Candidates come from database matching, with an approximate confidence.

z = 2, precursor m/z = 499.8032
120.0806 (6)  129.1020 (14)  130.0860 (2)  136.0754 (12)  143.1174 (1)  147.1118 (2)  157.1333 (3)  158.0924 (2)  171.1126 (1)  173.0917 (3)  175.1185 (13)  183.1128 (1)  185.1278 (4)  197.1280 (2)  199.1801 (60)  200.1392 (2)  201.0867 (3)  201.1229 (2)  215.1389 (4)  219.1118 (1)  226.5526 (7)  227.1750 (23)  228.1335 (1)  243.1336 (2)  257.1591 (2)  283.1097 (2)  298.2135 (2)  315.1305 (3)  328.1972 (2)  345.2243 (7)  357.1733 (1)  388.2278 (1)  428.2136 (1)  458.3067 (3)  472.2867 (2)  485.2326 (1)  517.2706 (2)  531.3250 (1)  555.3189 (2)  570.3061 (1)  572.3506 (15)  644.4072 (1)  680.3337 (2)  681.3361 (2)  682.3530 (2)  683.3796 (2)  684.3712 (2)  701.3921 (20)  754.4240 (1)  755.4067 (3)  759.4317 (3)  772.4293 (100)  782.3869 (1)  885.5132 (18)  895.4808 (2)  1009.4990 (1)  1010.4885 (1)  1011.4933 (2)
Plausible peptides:
1) LLAENLGIR (confidence 0.99)
PTMs: none
Chemical formula: C44H79N13O13
Intensity explained: 78%
Cleavages seen: 7 of 8
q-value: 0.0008
Protein: Glutamine-dependent NAD(+) synthetase (nadE, H9UAS8)
Location: 369-377
Species: Fervidobacterium pennivorans
Measured neutral mass: 997.592 Da
Order taken from the database: G7-I8
Marked peaks: internal LG-CO at 143.1174; internal LA-CO at 157.1333; y1-NH3 at 158.0924; internal LG at 171.1126; internal AE-CO at 173.0917; y1 at 175.1185; internal LA at 185.1278; a2 at 199.1801; internal NL-CO at 200.1392; internal AE at 201.0867; b2 at 227.1750; internal NL at 228.1335; b3 at 298.2135; internal AEN at 315.1305; y3-NH3 at 328.1972; y3 at 345.2243; internal ENL at 357.1733; internal LAEN at 428.2136; y4 at 458.3067; y5-NH3 at 555.3189; y5 at 572.3506; y6-H2O at 683.3796; y6-NH3 at 684.3712; y6 at 701.3921; y7-H2O at 754.4240; y7-NH3 at 755.4067; y7 at 772.4293; y8 at 885.5132
Further peaks fit a co-eluting peptide: IELKDLTYENVR/3 at m/z 498.27, with b2 at 243.1336; y3 at 388.2278; y4 at 517.2706; y5 at 680.3337; y8 at 1009.4990

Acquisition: The sample comes from Fervidobacterium pennivorans DSM 9078. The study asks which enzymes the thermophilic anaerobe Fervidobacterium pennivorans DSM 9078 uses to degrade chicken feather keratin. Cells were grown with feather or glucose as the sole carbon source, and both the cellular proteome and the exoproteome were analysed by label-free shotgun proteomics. The sample: strain: DSM 9078; genome: CP003260. The digesting enzyme was trypsin. The peptides were measured on Orbitrap Exploris 480.